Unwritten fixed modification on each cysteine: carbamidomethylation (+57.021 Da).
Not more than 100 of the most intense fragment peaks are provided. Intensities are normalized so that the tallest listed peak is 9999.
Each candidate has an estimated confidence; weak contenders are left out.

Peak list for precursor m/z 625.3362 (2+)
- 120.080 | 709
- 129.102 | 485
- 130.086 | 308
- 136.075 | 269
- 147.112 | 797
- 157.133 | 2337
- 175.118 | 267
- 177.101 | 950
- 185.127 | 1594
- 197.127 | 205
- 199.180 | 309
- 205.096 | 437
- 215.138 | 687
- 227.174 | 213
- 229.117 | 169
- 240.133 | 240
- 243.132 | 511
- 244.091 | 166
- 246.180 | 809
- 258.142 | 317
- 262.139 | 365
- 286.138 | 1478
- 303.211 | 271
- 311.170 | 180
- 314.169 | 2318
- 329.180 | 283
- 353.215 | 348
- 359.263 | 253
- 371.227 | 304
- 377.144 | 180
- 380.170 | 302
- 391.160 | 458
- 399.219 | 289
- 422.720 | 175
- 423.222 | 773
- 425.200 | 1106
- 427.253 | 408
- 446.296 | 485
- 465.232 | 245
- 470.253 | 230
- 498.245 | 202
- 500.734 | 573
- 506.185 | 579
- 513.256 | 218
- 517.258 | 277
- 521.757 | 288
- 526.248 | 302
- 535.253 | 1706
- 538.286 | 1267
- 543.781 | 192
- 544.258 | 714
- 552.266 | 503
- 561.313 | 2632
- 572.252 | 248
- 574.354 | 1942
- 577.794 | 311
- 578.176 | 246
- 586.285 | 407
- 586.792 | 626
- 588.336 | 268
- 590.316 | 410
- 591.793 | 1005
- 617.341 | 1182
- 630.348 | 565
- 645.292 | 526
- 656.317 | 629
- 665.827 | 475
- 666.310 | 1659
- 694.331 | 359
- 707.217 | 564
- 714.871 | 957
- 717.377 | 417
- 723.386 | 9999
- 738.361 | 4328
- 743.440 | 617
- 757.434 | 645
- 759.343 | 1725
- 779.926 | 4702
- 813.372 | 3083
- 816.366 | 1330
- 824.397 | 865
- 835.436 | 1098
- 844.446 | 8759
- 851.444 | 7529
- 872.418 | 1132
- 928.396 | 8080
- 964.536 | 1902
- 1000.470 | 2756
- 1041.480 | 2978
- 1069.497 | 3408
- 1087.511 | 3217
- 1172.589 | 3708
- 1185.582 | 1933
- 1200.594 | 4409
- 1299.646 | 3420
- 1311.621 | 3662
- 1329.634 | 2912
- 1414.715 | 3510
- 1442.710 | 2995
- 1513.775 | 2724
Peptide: GDLIIAELYDK
Match confidence: probable, 90%
Elemental formula: C57H92N12O19 | Monoisotopic mass: 1248.6602 Da | Intensity explained: 15% | Bonds covered: 7 of 10 | Protein: Phosphoenolpyruvate carboxylase (PPAR00522_LOCUS15599, A0A7S0V6Q7)
Annotated peaks: 129.10 is y1-H2O, 130.09 is y1-NH3, 136.08 is Y immonium, 147.11 is y1, 258.14 is a3, 262.14 is y2, 286.14 is b3, 371.23 is a4, 399.22 is b4, 425.20 is y3, 538.29 is y4, 738.36 is y6, 851.44 is y7, 964.54 is y8

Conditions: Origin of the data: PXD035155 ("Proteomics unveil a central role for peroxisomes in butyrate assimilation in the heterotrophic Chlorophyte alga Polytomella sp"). Species sampled: Polytomella sp. SAG 198.80. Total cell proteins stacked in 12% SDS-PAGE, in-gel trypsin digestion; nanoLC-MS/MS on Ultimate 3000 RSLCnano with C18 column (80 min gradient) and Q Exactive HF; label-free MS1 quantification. Conditions of this sample: strain: SAG 198.80; material: cells; medium: HAP medium with acetate (1 gC/L); time: exponential growth phase. Protease for the digest: trypsin. The instrument was Q Exactive HF.